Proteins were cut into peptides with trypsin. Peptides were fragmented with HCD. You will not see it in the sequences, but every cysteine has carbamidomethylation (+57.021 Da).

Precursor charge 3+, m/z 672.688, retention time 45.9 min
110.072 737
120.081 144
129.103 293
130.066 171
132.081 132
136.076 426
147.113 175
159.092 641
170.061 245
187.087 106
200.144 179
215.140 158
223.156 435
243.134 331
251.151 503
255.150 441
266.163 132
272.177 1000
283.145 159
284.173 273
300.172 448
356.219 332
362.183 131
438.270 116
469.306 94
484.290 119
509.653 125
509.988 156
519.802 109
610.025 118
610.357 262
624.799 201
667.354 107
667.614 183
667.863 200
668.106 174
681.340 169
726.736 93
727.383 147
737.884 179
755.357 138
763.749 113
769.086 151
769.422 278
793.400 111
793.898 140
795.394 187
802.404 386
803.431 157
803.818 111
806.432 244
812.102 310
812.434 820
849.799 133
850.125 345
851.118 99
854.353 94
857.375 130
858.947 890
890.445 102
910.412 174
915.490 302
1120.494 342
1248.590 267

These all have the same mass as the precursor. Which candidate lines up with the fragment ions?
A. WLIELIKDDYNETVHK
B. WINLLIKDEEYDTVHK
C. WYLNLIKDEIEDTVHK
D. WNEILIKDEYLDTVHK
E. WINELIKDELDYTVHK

WLIELIKDDYNETVHK, choice A.

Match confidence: 99%
Ion assignments: 110.072 = imm(H) | 129.103 = y1-H2O | 136.076 = imm(Y) | 147.113 = y1 | 159.092 = imm(W) | 215.140 = int(IE-CO) | 243.134 = int(IE) | 266.163 = y2-H2O | 272.177 = a2 | 284.173 = y2 | 300.172 = b2 | 356.219 = int(LIE) | 469.306 = int(LIEL) | 484.290 = y4 | 624.799 = y10^2+ | 681.340 = y11^2+ | 727.383 = y6 | 737.884 = y12^2+ | 793.400 = y13-H2O^2+ | 793.898 = y13-NH3^2+ | 802.404 = y13^2+ | 858.947 = y14^2+ | 890.445 = y7 | 915.490 = y15^2+ | 1120.494 = y9 | 1248.590 = y10